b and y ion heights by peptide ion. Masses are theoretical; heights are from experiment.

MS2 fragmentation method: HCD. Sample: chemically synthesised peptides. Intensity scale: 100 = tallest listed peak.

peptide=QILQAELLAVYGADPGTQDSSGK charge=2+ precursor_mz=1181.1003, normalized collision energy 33
(147.113, 1) [y1] (204.134, 2) [y2] (242.150, 1) [b2] (291.166, 2) [y3] (378.198, 5) [y4] (483.293, 9) [b4] (493.225, 5) [y5] (554.330, 5) [b5] (621.284, 4) [y6] (683.372, 14) [b6]
(722.332, 3) [y7] (796.456, 19) [b7] (876.406, 100) [y9] (909.540, 12) [b8] (980.578, 10) [b9] (991.433, 8) [y10] (1062.470, 4) [y11] (1079.646, 3) [b10] (1119.491, 16) [y12] (1282.555, 22) [y13]
(1381.623, 10) [y14] (1452.660, 7) [y15] (1565.744, 3) [y16]

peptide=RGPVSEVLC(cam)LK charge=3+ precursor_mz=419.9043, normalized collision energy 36
(147.113, 34) [y1] (214.130, 100) [b2] (249.145, 2) [b5^2] (260.197, 40) [y2] (267.159, 2) [y4^2] (311.183, 16) [b3] (410.251, 67) [b4] (420.228, 100) [y3] (497.283, 30) [b5] (533.312, 73) [y4]
(626.326, 73) [b6] (632.380, 36) [y5] (725.394, 8) [b7] (761.423, 7) [y6] (848.455, 6) [y7]

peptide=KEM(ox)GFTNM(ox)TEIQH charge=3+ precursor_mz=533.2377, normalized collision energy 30
(156.077, 100) [y1] (258.145, 4) [b2] (263.635, 2) [y4^2] (284.135, 24) [y2] (314.158, 5) [y5^2] (355.663, 11) [b6^2] (387.676, 11) [y6^2] (397.219, 52) [y3] (405.180, 7) [b3] (412.684, 8) [b7^2]
(444.698, 9) [y7^2] (462.202, 9) [b4] (486.202, 38) [b8^2] (495.221, 3) [y8^2] (526.262, 70) [y4] (609.270, 38) [b5] (627.310, 73) [y5] (710.318, 26) [b6] (774.345, 18) [y6] (824.361, 50) [b7]
(888.388, 7) [y7] (971.396, 4) [b8]

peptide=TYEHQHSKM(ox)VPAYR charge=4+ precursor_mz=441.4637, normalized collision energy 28
(175.119, 6) [y1] (253.640, 36) [y4^2] (265.118, 12) [b2] (330.143, 1) [b5^2] (338.182, 14) [y2] (368.859, 1) [y9^3] (386.838, 2) [b9^3] (394.161, 1) [b3] (398.672, 1) [b6^2] (409.219, 28) [y3]
(419.861, 5) [b10^3] (440.739, 2) [y7^2] (452.212, 2) [b11^3] (457.231, 9) [y11^3] (475.891, 1) [b12^3] (484.255, 7) [y8^2] (500.246, 19) [y12^3] (506.272, 100) [y4] (530.245, 1) [b13^3] (531.220, 2) [b4]
(552.785, 5) [y9^2] (554.600, 28) [y13^3] (579.753, 10) [b9^2] (605.341, 6) [y5] (616.814, 4) [y10^2] (629.288, 6) [b10^2] (659.278, 1) [b5] (685.343, 4) [y11^2] (749.865, 1) [y12^2] (752.376, 5) [y6]
(1011.464, 2) [b8]

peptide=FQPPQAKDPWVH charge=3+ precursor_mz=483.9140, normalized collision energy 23
(156.077, 13) [y1] (255.145, 3) [y2] (276.134, 19) [b2] (490.751, 1) [y8^2] (538.277, 9) [y4] (539.277, 10) [y9^2] (587.804, 100) [y10^2] (653.304, 1) [y5] (669.336, 1) [b6] (852.436, 1) [y7]
(980.495, 1) [y8]

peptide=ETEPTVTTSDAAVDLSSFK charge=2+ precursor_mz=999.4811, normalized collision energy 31
(147.113, 9) [y1] (231.098, 8) [b2] (294.181, 11) [y2] (360.140, 11) [b3] (381.213, 41) [y3] (468.245, 30) [y4] (469.253, 6) [y9^2] (558.241, 3) [b5] (581.329, 39) [y5] (657.309, 7) [b6]
(696.356, 40) [y6] (758.357, 2) [b7] (795.425, 22) [y7] (819.915, 21) [y16^2] (866.462, 24) [y8] (937.499, 29) [y9] (1052.526, 21) [y10] (1139.558, 47) [y11] (1240.606, 53) [y12] (1341.653, 100) [y13]
(1440.722, 19) [y14] (1541.769, 9) [y15] (1638.822, 17) [y16]

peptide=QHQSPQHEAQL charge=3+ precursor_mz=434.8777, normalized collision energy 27
(132.102, 55) [y1] (241.111, 5) [b4^2] (260.160, 5) [y2] (266.125, 9) [b2] (394.183, 7) [b3] (422.196, 5) [b7^2] (481.215, 7) [b4] (486.718, 22) [b8^2] (522.236, 100) [b9^2] (586.266, 18) [b10^2]

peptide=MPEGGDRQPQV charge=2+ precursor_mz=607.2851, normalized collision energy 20
(118.086, 1) [y1] (229.101, 8) [b2] (343.198, 27) [y3] (358.143, 14) [b3] (415.165, 4) [b4] (436.190, 2) [b8^2] (471.256, 1) [y4] (472.186, 2) [b5] (484.716, 5) [b9^2] (493.239, 10) [y9^2]
(541.765, 100) [y10^2] (548.746, 70) [b10^2] (587.213, 4) [b6] (627.357, 4) [y5] (742.384, 3) [y6] (743.314, 3) [b7] (799.406, 6) [y7] (856.427, 18) [y8] (871.373, 24) [b8] (968.425, 1) [b9]
(985.470, 16) [y9] (1082.522, 12) [y10]

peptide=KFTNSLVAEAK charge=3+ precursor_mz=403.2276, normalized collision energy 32
(147.113, 40) [y1] (209.618, 1) [y4^2] (218.150, 89) [y2] (259.153, 4) [y5^2] (276.171, 8) [b2] (289.650, 3) [b5^2] (347.193, 21) [y3] (359.211, 2) [y7^2] (377.218, 8) [b3] (418.230, 91) [y4]
(491.261, 11) [b4] (517.298, 100) [y5] (578.293, 38) [b5] (630.382, 7) [y6] (691.377, 19) [b6] (717.414, 1) [y7] (790.446, 1) [b7]

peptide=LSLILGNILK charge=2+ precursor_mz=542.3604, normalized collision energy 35
(147.113, 11) [y1] (201.123, 40) [b2] (260.197, 15) [y2] (314.207, 27) [b3] (373.281, 5) [y3] (385.760, 1) [y7^2] (427.292, 11) [b4] (487.324, 5) [y4] (540.376, 1) [b5] (544.345, 58) [y5]
(597.397, 1) [b6] (657.429, 100) [y6] (711.440, 4) [b7] (770.513, 56) [y7] (883.598, 29) [y8] (970.630, 27) [y9]

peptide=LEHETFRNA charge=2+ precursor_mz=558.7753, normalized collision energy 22
(204.098, 1) [y2] (243.134, 4) [b2] (360.199, 3) [y3] (380.193, 12) [b3] (437.712, 100) [y7^2] (457.230, 4) [b7^2] (502.233, 10) [y8^2] (507.267, 4) [y4] (509.235, 7) [b4] (514.251, 6) [b8^2]
(608.315, 13) [y5] (610.283, 2) [b5] (737.358, 19) [y6] (874.417, 11) [y7] (913.453, 2) [b7]